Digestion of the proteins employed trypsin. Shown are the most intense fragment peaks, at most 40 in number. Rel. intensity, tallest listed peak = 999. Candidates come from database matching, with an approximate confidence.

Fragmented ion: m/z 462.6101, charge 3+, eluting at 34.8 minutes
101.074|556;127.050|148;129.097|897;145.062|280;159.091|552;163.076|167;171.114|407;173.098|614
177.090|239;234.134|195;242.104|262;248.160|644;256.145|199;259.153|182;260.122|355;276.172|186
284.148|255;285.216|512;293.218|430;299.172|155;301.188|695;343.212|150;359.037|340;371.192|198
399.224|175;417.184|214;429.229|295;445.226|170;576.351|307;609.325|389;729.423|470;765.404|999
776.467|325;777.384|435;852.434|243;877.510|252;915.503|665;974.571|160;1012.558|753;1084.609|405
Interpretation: IGIQPTSIFKPGK
P(correct): 99%
Mods: none; Monoisotopic mass: 1384.8078 Da; Cleavages seen: 6 of 12; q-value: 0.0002; Measured neutral mass: 1384.808 Da; Residues whose order the peaks leave open: I1-G2, I3-Q4, S7-I8, F9-K10, P11-K13
Fragment assignments: {"171.114": "b2", "301.188": "y3", "576.351": "y5", "776.467": "y7", "877.510": "y8", "974.571": "y9", "1084.609": "y10-18"}